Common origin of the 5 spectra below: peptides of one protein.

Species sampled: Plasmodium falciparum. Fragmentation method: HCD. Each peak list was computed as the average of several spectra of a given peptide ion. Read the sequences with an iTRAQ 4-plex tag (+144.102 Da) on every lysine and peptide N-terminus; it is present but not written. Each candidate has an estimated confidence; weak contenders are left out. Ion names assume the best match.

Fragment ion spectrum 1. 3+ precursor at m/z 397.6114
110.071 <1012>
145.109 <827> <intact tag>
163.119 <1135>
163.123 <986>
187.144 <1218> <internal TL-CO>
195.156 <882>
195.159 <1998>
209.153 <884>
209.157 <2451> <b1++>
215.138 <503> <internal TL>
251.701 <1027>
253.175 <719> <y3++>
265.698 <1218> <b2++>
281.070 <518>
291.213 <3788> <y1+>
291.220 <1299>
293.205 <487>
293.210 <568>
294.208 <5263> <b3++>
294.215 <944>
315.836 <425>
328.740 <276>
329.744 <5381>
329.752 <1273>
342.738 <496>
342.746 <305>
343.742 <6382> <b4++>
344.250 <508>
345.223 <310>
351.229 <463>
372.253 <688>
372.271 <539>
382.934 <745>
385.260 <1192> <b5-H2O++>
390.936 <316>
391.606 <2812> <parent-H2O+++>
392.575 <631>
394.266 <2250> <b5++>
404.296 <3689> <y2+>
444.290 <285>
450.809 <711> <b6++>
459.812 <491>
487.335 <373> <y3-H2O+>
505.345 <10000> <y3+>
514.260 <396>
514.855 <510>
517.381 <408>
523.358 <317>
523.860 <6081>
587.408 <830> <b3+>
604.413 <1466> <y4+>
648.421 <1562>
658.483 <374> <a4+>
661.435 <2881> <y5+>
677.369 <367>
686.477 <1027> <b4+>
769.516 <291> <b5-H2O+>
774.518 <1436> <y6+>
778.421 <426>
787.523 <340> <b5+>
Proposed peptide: KIGVTLK
Confidence: 0.99

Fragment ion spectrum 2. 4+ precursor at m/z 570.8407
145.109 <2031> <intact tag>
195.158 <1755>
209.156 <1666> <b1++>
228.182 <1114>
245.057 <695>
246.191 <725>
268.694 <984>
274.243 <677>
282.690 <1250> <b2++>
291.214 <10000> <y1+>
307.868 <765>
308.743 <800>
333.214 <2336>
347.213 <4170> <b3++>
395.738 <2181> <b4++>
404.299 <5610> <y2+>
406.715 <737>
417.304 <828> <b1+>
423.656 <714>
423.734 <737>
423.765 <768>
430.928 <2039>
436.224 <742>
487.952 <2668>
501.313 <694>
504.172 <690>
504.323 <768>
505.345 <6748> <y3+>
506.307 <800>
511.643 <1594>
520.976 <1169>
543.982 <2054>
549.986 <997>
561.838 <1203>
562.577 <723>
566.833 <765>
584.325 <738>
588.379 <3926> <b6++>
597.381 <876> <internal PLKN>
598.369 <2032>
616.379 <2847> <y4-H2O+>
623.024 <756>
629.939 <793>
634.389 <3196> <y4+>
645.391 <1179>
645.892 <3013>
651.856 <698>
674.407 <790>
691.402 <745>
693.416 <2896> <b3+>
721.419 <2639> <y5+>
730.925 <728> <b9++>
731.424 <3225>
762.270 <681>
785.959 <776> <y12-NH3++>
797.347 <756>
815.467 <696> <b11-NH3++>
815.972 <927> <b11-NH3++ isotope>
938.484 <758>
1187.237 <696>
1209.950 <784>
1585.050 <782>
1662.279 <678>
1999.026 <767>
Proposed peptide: KFEPLKNGNVSETIK
Confidence: 0.99

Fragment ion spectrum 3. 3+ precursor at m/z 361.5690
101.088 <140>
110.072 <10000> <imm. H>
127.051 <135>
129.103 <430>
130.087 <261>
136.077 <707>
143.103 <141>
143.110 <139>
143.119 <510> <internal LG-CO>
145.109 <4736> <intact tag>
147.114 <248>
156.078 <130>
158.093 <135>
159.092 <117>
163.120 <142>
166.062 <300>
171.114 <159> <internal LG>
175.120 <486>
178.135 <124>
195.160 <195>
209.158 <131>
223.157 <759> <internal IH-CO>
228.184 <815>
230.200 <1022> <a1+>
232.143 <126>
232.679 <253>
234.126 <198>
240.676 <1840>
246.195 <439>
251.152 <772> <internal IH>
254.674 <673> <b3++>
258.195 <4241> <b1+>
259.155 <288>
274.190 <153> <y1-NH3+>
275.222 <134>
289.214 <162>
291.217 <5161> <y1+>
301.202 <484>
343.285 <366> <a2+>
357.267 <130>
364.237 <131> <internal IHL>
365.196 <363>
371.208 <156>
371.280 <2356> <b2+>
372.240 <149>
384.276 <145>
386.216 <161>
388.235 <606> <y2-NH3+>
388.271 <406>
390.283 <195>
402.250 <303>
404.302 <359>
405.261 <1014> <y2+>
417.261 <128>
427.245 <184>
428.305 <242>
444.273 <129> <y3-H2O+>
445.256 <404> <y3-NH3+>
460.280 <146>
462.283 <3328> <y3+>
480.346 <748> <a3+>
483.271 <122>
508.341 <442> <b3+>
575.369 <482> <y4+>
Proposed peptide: LIHLGNK
Confidence: 0.99

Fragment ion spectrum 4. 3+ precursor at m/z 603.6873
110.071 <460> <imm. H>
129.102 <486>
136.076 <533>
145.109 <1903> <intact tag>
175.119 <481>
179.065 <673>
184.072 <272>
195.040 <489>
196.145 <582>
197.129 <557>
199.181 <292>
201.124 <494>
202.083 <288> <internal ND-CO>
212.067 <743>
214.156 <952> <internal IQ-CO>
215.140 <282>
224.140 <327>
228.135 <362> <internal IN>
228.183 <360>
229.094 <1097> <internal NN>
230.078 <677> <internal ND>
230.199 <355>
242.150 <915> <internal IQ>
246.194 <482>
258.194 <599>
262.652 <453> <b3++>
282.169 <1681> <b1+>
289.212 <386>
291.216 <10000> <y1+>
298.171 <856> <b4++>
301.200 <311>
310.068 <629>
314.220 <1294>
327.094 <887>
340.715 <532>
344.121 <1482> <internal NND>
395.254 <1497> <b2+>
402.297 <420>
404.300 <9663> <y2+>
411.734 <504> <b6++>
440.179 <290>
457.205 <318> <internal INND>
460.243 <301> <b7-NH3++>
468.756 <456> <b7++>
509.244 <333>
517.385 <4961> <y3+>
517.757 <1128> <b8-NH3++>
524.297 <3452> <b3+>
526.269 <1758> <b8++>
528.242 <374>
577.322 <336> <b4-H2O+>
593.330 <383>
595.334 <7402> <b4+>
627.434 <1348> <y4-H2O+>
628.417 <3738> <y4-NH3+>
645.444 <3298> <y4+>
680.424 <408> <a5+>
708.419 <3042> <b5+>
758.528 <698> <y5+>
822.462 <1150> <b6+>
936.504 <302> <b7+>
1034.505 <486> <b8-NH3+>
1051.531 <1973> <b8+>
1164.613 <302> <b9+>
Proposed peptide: HIEAINNDIQIIK
Confidence: 0.99

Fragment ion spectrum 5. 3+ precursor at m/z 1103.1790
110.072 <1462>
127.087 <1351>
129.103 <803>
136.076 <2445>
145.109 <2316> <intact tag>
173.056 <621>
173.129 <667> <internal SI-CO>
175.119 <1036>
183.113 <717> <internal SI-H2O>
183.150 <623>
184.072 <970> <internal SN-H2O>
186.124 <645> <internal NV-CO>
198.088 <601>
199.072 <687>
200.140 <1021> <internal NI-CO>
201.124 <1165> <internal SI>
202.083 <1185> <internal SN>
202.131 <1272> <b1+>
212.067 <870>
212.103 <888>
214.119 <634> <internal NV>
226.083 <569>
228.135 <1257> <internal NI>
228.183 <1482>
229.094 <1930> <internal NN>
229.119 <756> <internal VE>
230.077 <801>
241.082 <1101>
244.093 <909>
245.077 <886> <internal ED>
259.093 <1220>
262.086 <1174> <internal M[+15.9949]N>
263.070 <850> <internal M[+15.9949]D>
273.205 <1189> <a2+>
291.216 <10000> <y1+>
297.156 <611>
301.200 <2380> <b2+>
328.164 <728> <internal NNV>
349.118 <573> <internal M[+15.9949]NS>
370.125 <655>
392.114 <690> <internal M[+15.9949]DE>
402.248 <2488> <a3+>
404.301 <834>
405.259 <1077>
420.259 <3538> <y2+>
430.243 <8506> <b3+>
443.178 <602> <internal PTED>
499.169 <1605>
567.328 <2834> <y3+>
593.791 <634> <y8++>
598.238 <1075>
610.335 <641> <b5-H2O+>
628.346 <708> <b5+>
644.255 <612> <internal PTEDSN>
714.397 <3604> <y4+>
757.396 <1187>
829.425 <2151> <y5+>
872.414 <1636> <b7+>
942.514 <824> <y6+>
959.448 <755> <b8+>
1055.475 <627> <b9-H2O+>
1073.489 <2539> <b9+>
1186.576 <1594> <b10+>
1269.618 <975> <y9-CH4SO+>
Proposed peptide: GVEPTEDSNIM[+15.9949]NSINNVM[+15.9949]DEIDFFEK
Confidence: 0.99

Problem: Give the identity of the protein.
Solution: Merozoite surface protein 9 (MSP9, Q8I5D2).

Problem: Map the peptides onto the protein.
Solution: GVEPTEDSNIMNSINNVMDEIDFFEK (481-506), KIGVTLK (565-571), KFEPLKNGNVSETIK (572-586), LIHLGNK (587-593), HIEAINNDIQIIK (597-609).

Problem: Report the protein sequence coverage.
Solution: Coverage = 68/743 residues = 9%.